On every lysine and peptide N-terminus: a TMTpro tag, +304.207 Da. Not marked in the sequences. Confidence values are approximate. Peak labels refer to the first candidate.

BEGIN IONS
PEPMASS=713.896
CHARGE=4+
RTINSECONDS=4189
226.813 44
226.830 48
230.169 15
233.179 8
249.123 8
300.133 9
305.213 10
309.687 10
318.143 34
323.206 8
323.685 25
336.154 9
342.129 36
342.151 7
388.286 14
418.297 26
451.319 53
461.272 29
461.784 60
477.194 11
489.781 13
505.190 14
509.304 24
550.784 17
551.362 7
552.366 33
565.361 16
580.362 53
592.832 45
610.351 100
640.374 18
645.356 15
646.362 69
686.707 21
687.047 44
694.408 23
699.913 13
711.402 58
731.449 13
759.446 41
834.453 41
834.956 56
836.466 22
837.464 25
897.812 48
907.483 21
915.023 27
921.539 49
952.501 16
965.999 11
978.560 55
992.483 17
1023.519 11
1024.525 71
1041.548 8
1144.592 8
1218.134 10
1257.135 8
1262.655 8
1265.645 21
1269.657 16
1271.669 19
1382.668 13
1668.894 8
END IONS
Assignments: y(5)^2 at 461.784; y(7)^2 at 592.832; y(10)^2 at 915.023; y(10)^3 at 610.351; y(12)^3 at 686.707; y(14)^2 at 1144.592; y(15)^2 at 1218.134; b(1) at 418.297; b(2) at 565.361; b(3) at 694.408; b(6) at 1024.525; b(9) at 1668.894; b(9)^2 at 834.956; b(11)^2 at 965.999; int(PKDFD) at 907.483; whole tag at 305.213; y(12)^3+i at 687.047
Peptide call: LFETNDPKDFDSIKDR, 0.90
Mods: only the fixed ones | Theoretical neutral mass: 2851.5538 Da | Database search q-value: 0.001 | Organism: Bdellovibrio bacteriovorus | Measured neutral mass: 2851.555 Da
Looks chimeric with: GFHIPEDYYYTK, 3+, precursor 714.38. Ions: y(1) at 451.319; b(2) at 509.304; y(2) at 552.366; b(3) at 646.362; b(4) at 759.446; y(5) at 1041.548; y(8) at 1382.668

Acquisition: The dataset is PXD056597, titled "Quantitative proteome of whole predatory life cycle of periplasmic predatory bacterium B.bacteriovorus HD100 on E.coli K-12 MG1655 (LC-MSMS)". The sample was taken from Bdellovibrio bacteriovorus HD100. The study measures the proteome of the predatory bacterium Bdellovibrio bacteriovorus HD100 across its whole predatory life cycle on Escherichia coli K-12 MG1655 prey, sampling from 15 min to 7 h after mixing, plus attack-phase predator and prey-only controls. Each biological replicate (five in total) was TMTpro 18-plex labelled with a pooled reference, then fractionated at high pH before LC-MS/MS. Experimental condition: strain: HD100 and K-12 MG1655; material: cell pellet; genotype: wild type; medium: Ca/HEPES buffer. Cleavage enzyme: trypsin. Instrument for these spectra: Orbitrap Fusion Lumos.